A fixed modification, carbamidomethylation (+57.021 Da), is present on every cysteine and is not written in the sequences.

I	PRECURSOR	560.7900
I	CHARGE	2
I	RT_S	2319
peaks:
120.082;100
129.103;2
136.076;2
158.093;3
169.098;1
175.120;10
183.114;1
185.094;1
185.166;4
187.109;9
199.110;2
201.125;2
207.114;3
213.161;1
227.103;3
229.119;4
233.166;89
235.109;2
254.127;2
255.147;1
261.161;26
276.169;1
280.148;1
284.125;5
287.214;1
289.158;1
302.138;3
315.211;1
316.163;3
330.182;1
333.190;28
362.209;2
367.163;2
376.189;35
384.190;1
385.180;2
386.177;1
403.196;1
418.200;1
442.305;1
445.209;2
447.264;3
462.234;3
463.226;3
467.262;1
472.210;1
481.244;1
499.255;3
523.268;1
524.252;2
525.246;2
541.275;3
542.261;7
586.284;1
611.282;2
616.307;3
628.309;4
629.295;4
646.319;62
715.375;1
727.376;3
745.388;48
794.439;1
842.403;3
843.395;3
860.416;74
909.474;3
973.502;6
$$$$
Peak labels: imm(F) (120.082) | y1-NH3 (158.093) | internal VS-H2O (169.098) | y1 (175.120) | internal SP (185.094) | internal VS (187.109) | internal PE-CO (199.110) | internal LD-CO (201.125) | internal PE (227.103) | internal LD (229.119) | a2 (233.166) | b2 (261.161) | y2 (276.169) | y5(2+) (280.148) | internal PEG (284.125) | internal DVS (302.138) | y3-NH3 (316.163) | y3 (333.190) | b3 (376.189) | y4-NH3 (445.209) | y4 (462.234) | y5-H2O (541.275) | y5-NH3 (542.261) | y6-H2O (628.309) | y6-NH3 (629.295) | y6 (646.319) | y7-H2O (727.376) | y7 (745.388) | y8-H2O (842.403) | y8-NH3 (843.395) | y8 (860.416) | y9 (973.502)
Putative peptide: FLDVSPEGTR (almost certain)
Modified residues: none | Formula: C49H77N13O17 | Calculated mass: 1119.5560 Da | Explained intensity: 90% | Bond coverage: 9 of 9 | From protein: Matrilin-4 (MATN4, O95460) | Residues whose order the peaks leave open: none

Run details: The biological material was derived from Homo sapiens. Frag. method: HCD.